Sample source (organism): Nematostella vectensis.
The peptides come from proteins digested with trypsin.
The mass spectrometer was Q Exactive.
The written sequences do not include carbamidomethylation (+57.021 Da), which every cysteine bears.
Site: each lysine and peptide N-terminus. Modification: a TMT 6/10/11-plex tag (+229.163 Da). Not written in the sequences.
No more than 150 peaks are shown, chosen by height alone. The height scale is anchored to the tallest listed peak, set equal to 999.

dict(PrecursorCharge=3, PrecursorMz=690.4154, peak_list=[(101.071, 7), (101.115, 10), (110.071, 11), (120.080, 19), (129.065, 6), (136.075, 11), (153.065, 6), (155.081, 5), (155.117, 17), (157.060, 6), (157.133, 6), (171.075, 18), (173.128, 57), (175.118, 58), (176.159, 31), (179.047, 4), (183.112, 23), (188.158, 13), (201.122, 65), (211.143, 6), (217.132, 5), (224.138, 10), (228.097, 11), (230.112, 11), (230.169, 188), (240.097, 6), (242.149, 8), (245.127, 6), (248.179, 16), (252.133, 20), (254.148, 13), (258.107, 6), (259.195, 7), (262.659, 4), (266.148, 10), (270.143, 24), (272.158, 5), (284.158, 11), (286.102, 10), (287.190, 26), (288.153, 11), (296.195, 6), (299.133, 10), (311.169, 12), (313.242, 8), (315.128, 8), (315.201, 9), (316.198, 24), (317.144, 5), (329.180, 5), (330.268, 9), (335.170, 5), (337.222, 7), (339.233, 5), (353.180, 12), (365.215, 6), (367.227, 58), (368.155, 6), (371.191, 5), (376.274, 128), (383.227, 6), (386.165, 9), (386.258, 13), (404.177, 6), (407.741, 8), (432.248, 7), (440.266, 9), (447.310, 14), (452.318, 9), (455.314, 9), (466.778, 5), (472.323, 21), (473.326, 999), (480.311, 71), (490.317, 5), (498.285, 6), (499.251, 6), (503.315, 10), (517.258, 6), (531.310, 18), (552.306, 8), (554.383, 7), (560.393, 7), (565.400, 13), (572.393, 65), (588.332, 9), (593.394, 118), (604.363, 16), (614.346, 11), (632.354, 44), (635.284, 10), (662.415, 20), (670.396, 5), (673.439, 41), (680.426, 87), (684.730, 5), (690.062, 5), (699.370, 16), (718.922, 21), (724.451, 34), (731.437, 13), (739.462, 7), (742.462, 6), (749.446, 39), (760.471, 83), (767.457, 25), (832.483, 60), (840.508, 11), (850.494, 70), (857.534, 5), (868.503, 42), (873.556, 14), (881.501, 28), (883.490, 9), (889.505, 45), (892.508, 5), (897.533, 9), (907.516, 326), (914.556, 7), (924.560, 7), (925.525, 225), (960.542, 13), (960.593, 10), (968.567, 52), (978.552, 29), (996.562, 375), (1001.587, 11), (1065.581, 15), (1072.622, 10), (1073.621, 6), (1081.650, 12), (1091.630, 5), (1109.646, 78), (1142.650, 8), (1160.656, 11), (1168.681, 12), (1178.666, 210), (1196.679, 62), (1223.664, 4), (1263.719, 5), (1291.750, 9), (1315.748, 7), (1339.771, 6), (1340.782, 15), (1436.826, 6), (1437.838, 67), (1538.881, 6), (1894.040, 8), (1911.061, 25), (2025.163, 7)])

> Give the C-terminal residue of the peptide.
Lysine (K).

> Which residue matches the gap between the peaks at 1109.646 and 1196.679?
That is a gap of 87.033, so it matches serine (S) (residue mass 87.032).

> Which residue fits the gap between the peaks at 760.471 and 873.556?
Gap of 113.085 observed, consistent with residue mass 113.084 for leucine or isoleucine (L/I).

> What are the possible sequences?
HIISSTGALSLSTVPK
Assignment confidence: 0.99

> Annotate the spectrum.
101.071: int. GA-CO, 110.071: immonium H, 129.065: int. GA, 173.128: int. IS-CO, 183.112: int. IS-H2O, 201.122: int. IS, 230.112: int. TGA, 230.169: tag ion, 242.149: int. GAL, 254.148: int. ALS-H2O, 270.143: int. ISS-H2O, 272.158: int. ALS, 288.153: int. ISS, 317.144: int. STGA, 329.180: int. GALS, 337.222: y(4)(2+), 339.233: a(1), 367.227: b(1), 376.274: y(1), 452.318: a(2), 455.314: y(2)-H2O, 473.326: y(2), 480.311: b(2), 554.383: y(3)-H2O, 565.400: a(3), 572.393: y(3), 593.394: b(3), 662.415: b(4)-H2O, 673.439: y(4), 680.426: b(4), 739.462: a(5), 742.462: y(5)-H2O, 749.446: b(5)-H2O, 760.471: y(5), 767.457: b(5), 840.508: a(6), 850.494: b(6)-H2O, 868.503: b(6), 873.556: y(6), 897.533: a(7), 907.516: b(7)-H2O, 925.525: b(7), 960.593: y(7), 968.567: a(8), 978.552: b(8)-H2O, 996.562: b(8), 1081.650: a(9), 1091.630: b(9)-H2O, 1109.646: b(9), 1168.681: a(10), 1178.666: b(10)-H2O, 1196.679: b(10), 1291.750: b(11)-H2O

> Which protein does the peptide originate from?
Dihydrolipoyl dehydrogenase (NEMVEDRAFT_v1g177276, A7RFT6), residues 201 to 216.

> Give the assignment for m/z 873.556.
m/z 873.556 is assigned as y(6), that is, the last 6 residues (LSTVPK), charge 1+.